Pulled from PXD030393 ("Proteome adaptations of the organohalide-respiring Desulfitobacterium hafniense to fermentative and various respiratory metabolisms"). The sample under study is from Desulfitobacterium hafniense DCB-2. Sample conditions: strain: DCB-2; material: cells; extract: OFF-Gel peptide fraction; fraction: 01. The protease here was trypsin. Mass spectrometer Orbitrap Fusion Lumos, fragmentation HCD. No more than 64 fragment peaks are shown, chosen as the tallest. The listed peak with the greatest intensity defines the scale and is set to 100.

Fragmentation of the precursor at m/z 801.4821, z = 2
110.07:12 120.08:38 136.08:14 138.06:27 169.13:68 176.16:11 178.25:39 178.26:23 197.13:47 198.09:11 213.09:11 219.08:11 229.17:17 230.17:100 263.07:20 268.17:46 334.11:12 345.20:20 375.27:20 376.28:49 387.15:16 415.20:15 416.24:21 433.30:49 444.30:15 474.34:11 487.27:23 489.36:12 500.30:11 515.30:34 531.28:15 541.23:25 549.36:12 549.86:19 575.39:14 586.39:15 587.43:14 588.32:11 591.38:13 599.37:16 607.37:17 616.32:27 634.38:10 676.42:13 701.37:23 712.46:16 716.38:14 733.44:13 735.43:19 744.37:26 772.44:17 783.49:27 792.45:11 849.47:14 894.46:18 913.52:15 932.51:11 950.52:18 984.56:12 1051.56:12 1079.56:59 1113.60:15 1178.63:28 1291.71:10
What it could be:
1) [TMT6plex]-GLDEGVLAEIK[TMT6plex] | 90%
Theoretical neutral mass: 1600.9442 Da
Share of listed intensity explained: 18%
Bonds covered: 6 of 10
Taxon: Desulfitobacterium hafniense
Labelled peaks: 230.17 tag ion | 376.28 y1 | 515.30 b3 | 701.37 b5 | 1113.60 b9 | 913.52 b7 | 489.36 y2 | 984.56 b8